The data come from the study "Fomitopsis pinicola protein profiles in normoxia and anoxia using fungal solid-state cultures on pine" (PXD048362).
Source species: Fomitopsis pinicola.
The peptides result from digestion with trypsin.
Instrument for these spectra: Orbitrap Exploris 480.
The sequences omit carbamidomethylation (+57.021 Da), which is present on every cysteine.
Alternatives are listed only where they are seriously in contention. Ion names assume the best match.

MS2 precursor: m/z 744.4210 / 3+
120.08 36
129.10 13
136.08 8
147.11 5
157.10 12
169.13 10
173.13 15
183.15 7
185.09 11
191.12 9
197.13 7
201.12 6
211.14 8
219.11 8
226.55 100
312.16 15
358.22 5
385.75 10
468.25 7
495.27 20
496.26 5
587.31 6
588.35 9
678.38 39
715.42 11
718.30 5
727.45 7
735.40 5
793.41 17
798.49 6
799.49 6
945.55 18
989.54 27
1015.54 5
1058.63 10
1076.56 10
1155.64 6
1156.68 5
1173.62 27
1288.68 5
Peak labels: 147.11: y1, 468.25: y4, 678.38: y6, 793.41: y7, 989.54: y9, 495.27: y9(2+), 1076.56: y10, 1173.62: y11, 587.31: y11(2+), 219.11: b2, 588.35: b5, 798.49: b7, 945.55: b8, 1058.63: b9, 129.10: y1-H2O, 201.12: y2-NH3, 191.12: a2, 157.10: int(PS-CO), 169.13: int(PV-CO), 183.15: int(PI-CO), 185.09: int(PS), 197.13: int(PV), 211.14: int(PI), 312.16: int(PVD), 358.22: int(PIF), 120.08: imm F, 136.08: imm Y, 799.49: b7 iso1
ID: FALKQPIFLPSPVDPLYSAK
Certainty: 0.99
Mods: none; Molecular formula: C109H167N23O27; Mass error: +0.4 ppm